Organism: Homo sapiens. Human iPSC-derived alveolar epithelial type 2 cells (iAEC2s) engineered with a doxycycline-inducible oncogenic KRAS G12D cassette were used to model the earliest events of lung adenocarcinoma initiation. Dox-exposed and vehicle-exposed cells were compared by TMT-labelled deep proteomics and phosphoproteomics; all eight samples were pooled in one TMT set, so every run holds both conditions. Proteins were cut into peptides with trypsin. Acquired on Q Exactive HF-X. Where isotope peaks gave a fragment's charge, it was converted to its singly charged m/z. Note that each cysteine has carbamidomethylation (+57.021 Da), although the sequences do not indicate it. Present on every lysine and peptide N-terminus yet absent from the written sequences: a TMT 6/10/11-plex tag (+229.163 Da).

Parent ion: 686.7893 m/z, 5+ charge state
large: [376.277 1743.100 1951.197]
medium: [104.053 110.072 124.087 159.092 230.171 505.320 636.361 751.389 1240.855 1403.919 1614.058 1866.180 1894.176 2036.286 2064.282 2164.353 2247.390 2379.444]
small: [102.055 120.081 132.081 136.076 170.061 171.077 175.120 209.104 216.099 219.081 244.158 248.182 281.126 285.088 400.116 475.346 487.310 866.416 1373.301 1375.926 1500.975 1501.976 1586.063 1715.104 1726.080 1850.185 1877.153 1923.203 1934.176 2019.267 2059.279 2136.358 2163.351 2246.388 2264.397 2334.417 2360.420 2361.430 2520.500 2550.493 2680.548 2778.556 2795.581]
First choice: RGILTLKYPIEHGIITNWDDMEK [99%]
Elemental formula: C148[13C]12H256N35[15N]3O42S
Monoisotopic mass: 3428.9099 Da
Precursor neutral mass: 3428.910 Da
Order not fixed by the main ion series: R1-K7, H12-I15, N17-W18
Annotated peaks:
  1743.100 b(11)
  376.277 y(1)
  505.320 y(2)
  159.092 Imm-W
  230.171 cleaved tag
  2247.390 b(16)-NH3
  1403.919 b(8)
  636.361 y(3)
  751.389 y(4)
  1614.058 b(10)
  104.053 Imm-M
  1240.855 b(7)
  110.072 Imm-H
  1715.104 a(11)
  487.310 y(2)-H2O
  2361.430 b(17)-NH3
  2246.388 b(16)-H2O
  136.076 Imm-Y
  866.416 y(5)
  2163.351 b(15)
  1375.926 a(8)
  102.055 Imm-E
  1586.063 a(10)
  2264.397 b(16)
  1501.976 b(9) isotope
  1726.080 b(11)-NH3
  244.158 y(2)-H2O++
  2360.420 b(17)-H2O
  216.099 int TN
  1500.975 b(9)